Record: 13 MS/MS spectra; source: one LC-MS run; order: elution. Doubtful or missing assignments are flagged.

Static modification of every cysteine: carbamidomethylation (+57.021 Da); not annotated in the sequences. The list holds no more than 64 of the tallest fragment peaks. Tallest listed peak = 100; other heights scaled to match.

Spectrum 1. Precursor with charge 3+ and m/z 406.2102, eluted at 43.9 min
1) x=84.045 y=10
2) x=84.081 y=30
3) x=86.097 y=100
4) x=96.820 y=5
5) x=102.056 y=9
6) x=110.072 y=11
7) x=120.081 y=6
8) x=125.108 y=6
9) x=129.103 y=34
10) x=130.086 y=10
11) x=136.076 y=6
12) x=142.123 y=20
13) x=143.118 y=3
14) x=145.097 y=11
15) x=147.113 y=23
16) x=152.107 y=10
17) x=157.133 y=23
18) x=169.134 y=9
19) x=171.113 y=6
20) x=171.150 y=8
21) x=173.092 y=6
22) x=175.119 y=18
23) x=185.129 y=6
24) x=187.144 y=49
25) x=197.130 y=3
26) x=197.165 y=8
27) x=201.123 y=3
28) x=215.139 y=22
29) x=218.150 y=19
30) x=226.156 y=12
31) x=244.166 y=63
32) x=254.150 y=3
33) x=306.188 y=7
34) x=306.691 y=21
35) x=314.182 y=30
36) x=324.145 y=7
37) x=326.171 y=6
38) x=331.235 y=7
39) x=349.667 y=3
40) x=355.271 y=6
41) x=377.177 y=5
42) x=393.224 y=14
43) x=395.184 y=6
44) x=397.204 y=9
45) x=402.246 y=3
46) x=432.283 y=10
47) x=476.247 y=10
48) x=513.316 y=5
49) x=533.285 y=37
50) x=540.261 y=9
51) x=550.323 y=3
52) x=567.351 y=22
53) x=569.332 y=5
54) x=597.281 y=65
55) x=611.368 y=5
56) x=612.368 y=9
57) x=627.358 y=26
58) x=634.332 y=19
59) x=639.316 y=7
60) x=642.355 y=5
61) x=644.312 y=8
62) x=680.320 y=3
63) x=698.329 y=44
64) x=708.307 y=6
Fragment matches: nothing assigned
Proposed peptide: unassigned

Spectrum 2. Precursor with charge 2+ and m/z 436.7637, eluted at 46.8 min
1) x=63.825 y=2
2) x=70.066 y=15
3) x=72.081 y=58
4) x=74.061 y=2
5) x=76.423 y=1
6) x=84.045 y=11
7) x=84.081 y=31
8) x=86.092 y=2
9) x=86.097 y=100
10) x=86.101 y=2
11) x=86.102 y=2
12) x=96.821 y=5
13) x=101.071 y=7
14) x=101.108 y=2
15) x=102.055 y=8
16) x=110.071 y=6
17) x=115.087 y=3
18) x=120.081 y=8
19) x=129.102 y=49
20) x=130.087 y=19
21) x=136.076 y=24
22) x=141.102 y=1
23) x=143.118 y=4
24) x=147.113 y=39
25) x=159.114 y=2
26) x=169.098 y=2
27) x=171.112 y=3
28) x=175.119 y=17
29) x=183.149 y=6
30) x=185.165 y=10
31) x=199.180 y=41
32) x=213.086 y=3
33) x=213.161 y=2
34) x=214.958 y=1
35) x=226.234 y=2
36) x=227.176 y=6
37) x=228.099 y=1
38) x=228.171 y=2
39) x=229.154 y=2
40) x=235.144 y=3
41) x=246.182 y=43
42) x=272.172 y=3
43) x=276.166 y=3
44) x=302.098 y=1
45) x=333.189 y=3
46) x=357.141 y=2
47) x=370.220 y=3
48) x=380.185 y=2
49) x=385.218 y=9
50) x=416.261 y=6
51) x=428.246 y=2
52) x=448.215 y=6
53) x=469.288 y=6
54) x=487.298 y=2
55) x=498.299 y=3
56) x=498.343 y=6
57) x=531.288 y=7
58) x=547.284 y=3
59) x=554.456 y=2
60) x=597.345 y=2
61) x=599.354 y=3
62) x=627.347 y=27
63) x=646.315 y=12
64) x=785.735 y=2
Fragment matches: nothing assigned
Proposed peptide: no confident match

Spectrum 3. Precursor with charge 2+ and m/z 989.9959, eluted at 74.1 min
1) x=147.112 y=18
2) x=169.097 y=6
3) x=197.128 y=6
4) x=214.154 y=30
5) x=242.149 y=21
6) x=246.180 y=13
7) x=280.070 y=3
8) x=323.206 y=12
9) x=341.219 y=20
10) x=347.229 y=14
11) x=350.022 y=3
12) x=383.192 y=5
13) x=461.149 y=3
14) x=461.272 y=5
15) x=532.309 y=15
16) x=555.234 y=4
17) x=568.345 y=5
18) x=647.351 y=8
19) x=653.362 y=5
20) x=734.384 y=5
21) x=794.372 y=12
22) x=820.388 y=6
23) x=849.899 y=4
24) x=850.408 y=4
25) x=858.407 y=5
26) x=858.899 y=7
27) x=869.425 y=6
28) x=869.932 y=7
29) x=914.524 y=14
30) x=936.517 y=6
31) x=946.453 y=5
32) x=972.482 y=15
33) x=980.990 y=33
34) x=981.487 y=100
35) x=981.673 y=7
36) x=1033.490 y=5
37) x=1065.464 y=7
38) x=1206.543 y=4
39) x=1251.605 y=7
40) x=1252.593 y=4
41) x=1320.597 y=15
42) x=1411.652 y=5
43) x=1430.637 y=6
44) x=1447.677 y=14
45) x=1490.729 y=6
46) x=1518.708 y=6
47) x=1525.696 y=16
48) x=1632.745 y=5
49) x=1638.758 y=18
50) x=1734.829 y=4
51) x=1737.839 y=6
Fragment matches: nothing assigned
Proposed peptide: unassigned

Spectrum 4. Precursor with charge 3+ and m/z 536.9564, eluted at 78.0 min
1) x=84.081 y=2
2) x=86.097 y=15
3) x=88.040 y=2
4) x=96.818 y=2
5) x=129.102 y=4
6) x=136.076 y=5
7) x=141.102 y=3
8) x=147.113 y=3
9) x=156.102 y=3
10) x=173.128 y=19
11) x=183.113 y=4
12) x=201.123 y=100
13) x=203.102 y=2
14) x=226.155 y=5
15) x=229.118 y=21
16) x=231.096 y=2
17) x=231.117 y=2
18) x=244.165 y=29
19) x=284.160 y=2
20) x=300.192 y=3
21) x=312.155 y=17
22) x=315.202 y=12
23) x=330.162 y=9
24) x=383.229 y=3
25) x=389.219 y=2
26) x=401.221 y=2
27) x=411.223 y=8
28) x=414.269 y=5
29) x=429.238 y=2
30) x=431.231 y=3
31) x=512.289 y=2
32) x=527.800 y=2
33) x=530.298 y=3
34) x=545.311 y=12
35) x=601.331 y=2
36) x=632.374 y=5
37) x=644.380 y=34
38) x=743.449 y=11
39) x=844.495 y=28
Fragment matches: [(147.113, "y1 +K"), (244.165, "y2 +P"), (632.374, "y5 +PYK"), (231.096, "b2 +TE"), (129.102, "y1-H2O"), (226.155, "y2-H2O"), (203.102, "a2"), (84.081, "imm. K-NH3"), (86.097, "imm. L/I"), (88.040, "imm. D"), (136.076, "imm. Y")]
Proposed peptide: TELEDLYLPYKPK
Match probability: 0.70
Lower-ranked matches: something else (0.30)
Probable second peptide in the scan: DITVVMVAPK, charge 2, m/z 536.81; its peaks: b2 229.118, y3 315.202, y4 414.269, b4 429.238, y5 545.311, y6 644.380, y7 743.449, y8 844.495

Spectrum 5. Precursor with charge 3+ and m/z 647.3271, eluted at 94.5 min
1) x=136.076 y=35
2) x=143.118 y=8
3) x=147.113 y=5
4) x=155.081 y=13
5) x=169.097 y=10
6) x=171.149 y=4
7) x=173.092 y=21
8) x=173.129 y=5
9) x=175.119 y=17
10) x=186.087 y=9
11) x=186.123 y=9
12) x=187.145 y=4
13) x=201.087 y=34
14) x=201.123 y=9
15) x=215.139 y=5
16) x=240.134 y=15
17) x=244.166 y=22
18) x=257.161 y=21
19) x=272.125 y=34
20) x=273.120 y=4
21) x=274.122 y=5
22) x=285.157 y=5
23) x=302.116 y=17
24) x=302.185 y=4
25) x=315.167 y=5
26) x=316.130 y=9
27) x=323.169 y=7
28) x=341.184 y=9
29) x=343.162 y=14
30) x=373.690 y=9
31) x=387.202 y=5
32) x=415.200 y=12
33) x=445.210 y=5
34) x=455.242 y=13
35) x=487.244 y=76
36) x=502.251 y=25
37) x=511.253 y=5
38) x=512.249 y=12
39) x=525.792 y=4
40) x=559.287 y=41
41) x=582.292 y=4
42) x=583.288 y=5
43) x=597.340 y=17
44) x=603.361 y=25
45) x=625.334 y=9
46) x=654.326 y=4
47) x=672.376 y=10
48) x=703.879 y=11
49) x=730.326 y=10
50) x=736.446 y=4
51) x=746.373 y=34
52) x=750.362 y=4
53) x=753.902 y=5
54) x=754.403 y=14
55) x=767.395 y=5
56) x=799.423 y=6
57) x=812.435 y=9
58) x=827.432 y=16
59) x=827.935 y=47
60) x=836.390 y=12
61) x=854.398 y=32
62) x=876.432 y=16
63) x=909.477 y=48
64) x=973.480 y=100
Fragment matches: nothing assigned
Proposed peptide: unassigned

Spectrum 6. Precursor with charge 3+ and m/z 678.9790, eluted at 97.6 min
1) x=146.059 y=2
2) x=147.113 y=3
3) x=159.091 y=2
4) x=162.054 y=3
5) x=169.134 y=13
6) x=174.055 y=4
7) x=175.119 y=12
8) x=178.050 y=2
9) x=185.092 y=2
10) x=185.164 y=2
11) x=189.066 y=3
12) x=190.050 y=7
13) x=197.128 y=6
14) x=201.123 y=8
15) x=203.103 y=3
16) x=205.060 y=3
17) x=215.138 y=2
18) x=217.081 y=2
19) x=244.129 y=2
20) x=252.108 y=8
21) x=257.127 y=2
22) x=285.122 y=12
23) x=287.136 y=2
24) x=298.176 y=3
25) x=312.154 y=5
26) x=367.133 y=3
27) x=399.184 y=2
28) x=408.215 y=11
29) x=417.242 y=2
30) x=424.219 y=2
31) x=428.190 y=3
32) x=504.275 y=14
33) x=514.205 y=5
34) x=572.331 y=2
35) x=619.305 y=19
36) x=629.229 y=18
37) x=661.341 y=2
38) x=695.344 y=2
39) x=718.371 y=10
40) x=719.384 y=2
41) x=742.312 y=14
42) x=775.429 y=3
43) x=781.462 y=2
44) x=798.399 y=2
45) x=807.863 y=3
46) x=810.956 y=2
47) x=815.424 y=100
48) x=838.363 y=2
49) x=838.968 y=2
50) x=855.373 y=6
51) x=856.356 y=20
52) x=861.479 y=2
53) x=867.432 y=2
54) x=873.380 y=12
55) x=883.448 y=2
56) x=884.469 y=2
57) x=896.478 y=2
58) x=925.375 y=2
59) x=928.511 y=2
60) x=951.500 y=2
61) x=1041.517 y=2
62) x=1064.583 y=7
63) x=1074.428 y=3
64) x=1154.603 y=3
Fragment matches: nothing assigned
Proposed peptide: unknown

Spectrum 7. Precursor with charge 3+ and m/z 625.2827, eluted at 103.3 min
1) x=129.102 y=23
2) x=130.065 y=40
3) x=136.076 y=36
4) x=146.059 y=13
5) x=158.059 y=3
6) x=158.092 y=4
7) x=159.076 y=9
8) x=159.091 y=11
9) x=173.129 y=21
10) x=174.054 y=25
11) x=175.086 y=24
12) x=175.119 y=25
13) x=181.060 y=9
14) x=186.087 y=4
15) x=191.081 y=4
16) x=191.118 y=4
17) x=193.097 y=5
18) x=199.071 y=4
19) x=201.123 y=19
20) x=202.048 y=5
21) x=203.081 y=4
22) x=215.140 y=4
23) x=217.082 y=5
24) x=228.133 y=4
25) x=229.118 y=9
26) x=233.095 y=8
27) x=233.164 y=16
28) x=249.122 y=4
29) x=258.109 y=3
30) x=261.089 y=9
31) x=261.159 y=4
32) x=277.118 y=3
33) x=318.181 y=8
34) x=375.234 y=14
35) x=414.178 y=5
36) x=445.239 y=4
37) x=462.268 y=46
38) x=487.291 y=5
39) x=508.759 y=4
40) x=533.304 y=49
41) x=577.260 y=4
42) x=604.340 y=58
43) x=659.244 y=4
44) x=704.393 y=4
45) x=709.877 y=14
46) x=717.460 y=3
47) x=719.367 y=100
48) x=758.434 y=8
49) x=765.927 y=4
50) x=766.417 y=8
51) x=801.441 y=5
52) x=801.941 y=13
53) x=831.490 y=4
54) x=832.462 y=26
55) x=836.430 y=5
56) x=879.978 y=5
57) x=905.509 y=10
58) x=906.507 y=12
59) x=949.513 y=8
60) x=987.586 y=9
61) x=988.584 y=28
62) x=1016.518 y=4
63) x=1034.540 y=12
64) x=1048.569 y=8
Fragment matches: nothing assigned
Proposed peptide: unknown

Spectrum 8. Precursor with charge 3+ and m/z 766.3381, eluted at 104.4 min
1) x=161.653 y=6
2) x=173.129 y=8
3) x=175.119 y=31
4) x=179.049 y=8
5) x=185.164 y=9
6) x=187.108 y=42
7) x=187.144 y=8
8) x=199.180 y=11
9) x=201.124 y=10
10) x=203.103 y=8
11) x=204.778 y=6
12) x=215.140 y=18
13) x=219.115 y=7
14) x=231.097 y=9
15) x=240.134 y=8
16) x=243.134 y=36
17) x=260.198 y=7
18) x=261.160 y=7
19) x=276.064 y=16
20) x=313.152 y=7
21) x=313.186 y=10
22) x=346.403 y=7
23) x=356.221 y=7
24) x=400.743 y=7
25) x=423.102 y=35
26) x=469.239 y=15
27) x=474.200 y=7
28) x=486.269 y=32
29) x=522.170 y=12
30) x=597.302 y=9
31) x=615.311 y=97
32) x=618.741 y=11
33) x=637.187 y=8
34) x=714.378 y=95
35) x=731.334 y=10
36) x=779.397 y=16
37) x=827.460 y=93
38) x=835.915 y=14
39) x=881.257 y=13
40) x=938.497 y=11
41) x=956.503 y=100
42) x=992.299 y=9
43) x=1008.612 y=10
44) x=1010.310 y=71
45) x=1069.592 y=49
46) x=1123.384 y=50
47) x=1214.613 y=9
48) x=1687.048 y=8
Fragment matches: nothing assigned
Proposed peptide: unknown

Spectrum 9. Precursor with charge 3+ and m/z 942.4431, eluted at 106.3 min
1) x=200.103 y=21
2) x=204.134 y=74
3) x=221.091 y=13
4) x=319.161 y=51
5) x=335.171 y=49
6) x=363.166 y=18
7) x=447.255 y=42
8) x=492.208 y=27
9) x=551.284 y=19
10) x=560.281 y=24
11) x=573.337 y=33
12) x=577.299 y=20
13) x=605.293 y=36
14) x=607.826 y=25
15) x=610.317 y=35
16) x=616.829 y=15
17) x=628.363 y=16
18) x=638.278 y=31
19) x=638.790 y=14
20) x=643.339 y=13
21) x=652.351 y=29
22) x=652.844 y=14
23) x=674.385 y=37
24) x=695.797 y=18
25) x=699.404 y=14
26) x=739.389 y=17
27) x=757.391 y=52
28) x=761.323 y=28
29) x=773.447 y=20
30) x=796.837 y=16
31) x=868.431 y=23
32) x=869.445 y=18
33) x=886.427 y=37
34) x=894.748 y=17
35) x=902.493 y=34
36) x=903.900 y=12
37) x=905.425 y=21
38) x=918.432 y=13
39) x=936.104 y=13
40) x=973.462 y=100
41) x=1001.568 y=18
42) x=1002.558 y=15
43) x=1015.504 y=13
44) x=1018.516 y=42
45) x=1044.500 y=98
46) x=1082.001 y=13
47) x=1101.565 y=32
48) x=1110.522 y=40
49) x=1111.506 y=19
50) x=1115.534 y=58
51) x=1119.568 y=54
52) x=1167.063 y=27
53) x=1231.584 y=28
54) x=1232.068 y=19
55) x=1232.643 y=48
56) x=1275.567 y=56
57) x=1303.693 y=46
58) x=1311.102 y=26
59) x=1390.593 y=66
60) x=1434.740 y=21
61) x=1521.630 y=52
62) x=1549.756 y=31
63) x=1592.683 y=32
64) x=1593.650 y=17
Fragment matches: nothing assigned
Proposed peptide: not identified
Some peaks fit a peptide that may have been co-isolated: AAGYELGKDITLAMDCAASEFYKDGK, charge 3, m/z 942.11; its peaks: b3 200.103, y2 204.134, y3 319.161, b4 363.166, y4 447.255, b5 492.208, b6 605.293, y5 610.317, y6 757.391, y7 886.427, y8 973.462, b10 1018.516, y9 1044.500, y10 1115.534, b11 1119.568, y11 1275.567, b13 1303.693, y12 1390.593, y13 1521.630, b15 1549.756

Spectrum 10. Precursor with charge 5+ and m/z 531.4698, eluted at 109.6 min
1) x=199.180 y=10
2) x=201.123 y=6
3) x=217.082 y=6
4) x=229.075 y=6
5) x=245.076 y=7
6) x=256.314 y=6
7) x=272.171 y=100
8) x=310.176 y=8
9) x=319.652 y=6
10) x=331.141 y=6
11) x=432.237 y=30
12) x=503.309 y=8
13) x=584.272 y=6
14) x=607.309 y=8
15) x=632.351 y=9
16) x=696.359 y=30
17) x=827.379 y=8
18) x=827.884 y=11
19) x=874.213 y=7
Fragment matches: nothing assigned
Proposed peptide: unidentified

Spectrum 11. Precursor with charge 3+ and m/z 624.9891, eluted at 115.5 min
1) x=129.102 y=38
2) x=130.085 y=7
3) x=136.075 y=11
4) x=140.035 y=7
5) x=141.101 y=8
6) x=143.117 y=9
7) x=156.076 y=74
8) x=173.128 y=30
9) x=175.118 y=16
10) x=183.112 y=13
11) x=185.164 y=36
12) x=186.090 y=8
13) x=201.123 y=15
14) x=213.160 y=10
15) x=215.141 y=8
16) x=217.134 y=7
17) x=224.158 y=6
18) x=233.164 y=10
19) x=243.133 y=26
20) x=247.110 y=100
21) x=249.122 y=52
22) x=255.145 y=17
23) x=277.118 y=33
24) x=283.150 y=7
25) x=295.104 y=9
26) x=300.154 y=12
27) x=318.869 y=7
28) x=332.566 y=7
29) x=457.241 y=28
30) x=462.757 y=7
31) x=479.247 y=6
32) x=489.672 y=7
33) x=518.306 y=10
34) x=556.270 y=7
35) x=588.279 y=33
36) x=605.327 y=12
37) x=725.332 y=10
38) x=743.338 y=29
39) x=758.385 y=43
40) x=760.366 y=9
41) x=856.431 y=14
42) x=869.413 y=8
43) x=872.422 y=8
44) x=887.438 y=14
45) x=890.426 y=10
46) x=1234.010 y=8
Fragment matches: nothing assigned
Proposed peptide: unknown

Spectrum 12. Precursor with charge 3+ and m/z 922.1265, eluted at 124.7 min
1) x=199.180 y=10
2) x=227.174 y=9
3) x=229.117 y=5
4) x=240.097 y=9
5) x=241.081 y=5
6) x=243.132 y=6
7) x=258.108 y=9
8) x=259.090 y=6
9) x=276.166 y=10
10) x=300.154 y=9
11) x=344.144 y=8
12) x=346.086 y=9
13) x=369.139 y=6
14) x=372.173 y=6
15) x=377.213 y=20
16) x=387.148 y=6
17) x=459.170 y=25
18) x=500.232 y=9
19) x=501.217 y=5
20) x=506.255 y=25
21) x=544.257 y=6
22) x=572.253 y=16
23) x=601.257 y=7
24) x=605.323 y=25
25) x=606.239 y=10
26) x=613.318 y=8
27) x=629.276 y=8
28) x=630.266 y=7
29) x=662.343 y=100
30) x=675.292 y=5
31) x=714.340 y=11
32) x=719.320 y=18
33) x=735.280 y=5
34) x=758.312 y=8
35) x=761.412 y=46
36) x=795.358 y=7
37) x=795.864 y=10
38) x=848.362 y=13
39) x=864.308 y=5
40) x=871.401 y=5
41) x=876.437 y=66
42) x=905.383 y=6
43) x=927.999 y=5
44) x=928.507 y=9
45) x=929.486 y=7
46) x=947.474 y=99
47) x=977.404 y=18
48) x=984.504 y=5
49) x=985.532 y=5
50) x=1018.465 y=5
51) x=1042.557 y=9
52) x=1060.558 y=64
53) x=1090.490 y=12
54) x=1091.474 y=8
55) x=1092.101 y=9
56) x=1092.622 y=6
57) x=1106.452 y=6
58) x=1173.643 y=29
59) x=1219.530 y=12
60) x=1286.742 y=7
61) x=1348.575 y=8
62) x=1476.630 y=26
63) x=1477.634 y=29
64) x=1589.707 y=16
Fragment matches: nothing assigned
Proposed peptide: no peptide assigned

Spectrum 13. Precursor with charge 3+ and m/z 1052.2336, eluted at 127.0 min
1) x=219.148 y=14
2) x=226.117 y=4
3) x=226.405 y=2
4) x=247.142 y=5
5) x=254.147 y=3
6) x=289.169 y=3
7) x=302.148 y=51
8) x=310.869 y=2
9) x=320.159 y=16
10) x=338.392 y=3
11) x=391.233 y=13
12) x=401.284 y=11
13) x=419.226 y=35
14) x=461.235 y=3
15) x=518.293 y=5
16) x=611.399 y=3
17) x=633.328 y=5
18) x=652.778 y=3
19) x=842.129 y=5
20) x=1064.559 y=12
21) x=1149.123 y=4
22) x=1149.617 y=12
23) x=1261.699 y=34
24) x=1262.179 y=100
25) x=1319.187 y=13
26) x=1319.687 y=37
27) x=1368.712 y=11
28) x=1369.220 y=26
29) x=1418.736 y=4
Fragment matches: [(401.284, "y3 +LLR"), (1149.123, "y22++"), (1319.187, "y25++ +DPQ"), (1368.712, "y26++ +V"), (320.159, "b3 +ATF"), (419.226, "b4 +V"), (518.293, "b5 +V"), (302.148, "b3-H2O"), (391.233, "a4"), (219.148, "internal FV-CO"), (226.117, "internal PQ"), (247.142, "internal FV"), (461.235, "internal FVVD"), (1319.687, "y25++ 13C"), (1369.220, "y26++ 13C")]
Proposed peptide: ATFVVDPQGIIQAIEVTAEGIGRDASDLLR
Match probability: 0.60
Lower-ranked matches: something else (0.40)

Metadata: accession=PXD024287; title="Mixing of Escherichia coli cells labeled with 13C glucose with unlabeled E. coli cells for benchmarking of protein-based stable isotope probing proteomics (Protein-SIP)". Material from Escherichia coli was analysed. Conditions of this sample: strain: K-12; material: cell pellet; medium: M9 minimal medium with glucose. Digestion was done with trypsin. Instrument: Q Exactive Plus, HCD.